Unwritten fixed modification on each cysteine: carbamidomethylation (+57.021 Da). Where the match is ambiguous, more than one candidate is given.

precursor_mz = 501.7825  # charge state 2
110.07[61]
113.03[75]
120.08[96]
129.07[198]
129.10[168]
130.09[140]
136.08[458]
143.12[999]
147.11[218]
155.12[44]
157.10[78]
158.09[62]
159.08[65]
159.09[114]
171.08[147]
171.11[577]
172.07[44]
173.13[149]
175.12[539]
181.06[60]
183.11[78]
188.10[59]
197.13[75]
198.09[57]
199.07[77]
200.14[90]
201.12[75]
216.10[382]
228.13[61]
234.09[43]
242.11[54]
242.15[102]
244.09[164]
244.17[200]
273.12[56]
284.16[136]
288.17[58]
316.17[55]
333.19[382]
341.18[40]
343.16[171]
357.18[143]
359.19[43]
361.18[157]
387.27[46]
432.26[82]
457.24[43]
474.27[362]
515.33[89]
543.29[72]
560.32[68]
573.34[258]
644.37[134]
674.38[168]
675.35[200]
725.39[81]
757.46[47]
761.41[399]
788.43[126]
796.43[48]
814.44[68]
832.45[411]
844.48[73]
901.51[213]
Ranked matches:
* GLASTVLADR (confidence 99%)
Mods: none | Elemental formula: C42H75N13O15 | Calculated mass: 1001.5506 Da | Precursor error: -0.1 ppm | Bonds covered: 7 of 9 | Observed mass: 1001.550 Da
Assigned peaks:
175.12 y1
361.18 y3
474.27 y4
573.34 y5
674.38 y6
761.41 y7
832.45 y8
171.11 b2
242.15 b3
158.09 y1-NH3
273.12 y2-NH3
457.24 y4-NH3
814.44 y8-H2O
143.12 a2
159.08 internal-AS
173.13 internal-TV-CO
183.11 internal-TV-H2O
201.12 internal-TV
359.19 internal-ASTV

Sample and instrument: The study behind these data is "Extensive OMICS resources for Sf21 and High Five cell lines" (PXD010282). Species in the dataset: Spodoptera frugiperda and Trichoplusia ni. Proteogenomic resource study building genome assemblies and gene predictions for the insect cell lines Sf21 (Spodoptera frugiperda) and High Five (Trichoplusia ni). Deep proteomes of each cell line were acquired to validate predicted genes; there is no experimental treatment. Experimental condition: strain: Sf21; material: cells; extract: tryptic peptides, high pH reversed-phase prefractionated; method: MaxQuant Andromeda peak list, HCD FTMS. Proteolytic enzyme: trypsin. Peaks come from MaxQuant's processed lists, in which most multiply charged fragments are given as 1+.